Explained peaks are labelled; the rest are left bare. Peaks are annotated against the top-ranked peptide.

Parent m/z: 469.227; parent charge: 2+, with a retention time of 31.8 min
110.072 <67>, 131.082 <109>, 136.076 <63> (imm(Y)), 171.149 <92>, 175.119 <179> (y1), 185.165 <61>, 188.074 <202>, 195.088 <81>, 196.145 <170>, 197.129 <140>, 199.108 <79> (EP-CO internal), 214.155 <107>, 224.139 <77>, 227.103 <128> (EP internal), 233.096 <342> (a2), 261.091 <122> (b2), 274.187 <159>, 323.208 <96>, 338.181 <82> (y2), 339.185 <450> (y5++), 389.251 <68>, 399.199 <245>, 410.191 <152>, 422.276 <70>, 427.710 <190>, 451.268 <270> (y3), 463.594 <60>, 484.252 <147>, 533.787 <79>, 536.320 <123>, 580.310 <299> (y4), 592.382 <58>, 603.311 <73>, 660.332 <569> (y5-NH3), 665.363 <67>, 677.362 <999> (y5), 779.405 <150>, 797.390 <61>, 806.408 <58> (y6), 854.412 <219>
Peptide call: MEPEIYR [99%]
Modifications: none | Elemental formula: C41H64N10O13S | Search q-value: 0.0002 | Stretches of unproven order: none

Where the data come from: The sample was obtained from Moorella thermoacetica ATCC 39073. The sample: strain: ATCC 39073. The digesting enzyme was trypsin. Instrument: Orbitrap Fusion Lumos; fragmentation: HCD.